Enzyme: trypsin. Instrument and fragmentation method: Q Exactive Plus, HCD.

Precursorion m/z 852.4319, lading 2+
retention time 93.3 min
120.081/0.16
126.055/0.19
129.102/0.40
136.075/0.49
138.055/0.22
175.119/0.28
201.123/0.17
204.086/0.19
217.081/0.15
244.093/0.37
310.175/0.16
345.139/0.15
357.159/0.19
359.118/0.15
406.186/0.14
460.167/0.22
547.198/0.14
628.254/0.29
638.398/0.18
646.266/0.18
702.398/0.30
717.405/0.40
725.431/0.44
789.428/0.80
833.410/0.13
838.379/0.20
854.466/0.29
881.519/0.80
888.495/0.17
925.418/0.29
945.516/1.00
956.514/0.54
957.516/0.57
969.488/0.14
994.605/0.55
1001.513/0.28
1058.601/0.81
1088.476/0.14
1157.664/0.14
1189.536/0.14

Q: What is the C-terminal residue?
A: Arginine, symbol R.

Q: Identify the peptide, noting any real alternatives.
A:
1. TDQDSVIGVSPAVM(+15.99)IR (confidence 99%)

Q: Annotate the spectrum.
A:
175.12 y1+
217.08 b2+
345.14 b3+
359.12 DQD internal
460.17 b4+
547.20 b5+
628.25 b6-H2O+
638.40 y6-CH4SO+
646.27 b6+
702.40 y6+
725.43 y7-CH4SO+
789.43 y7+
881.52 y9-CH4SO+
888.50 y8+
945.52 y9+
994.61 y10-CH4SO+
1058.60 y10+
1157.66 y11+

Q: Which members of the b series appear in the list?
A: b2, b3, b4, b5 and b6.

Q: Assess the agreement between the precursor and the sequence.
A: Calc. m/z 852.4353, error -4.0 ppm.

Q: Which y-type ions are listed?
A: y1, y6, y7, y8, y9, y10 and y11.